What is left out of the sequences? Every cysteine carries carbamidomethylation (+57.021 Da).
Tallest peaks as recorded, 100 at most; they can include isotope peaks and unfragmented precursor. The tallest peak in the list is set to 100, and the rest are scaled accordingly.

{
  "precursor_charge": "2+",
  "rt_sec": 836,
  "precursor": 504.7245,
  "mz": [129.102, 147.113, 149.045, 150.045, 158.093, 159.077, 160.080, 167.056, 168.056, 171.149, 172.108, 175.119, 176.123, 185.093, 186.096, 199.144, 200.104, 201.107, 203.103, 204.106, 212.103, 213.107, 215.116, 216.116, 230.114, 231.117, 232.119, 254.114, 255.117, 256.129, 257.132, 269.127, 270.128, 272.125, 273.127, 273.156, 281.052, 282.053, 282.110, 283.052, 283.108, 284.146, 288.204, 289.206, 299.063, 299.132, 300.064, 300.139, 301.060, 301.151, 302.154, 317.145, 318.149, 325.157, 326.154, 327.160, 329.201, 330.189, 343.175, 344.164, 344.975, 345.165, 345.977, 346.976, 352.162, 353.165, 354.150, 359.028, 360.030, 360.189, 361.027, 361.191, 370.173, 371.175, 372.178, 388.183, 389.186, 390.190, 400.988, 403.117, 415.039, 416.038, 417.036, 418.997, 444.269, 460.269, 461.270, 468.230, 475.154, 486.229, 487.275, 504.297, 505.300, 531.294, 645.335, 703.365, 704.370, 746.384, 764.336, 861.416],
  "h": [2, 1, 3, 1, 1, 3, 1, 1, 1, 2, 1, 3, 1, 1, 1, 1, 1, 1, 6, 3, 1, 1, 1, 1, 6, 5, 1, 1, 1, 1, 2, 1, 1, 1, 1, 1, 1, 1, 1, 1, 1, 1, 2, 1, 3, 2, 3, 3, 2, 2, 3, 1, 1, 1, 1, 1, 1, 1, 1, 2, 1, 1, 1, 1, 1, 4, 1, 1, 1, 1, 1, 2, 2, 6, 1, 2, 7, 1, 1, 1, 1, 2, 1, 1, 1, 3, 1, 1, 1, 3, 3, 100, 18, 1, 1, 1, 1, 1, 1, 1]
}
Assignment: M(ox)DTNEVQR, 0.90
Formula: C38H65N13O17S; Theoretical neutral mass: 1007.4342 Da; Protein: EGF-like domain-containing protein (LOC127374539, A0A8C4H5Z3); Precursor neutral mass: 1007.434 Da
Identified fragments: 175.119 y_1 | 531.294 y_4 | 645.335 y_5 | 746.384 y_6 | 861.416 y_7 | 158.093 y_1-NH3 | 176.123 y_1 isotope

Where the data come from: The sample is from Dicentrarchus labrax. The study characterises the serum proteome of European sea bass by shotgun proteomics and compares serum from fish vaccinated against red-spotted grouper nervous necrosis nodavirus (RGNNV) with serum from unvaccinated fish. Conditions of this sample: material: blood serum. enzyme=trypsin. Measured on Orbitrap Exploris 480.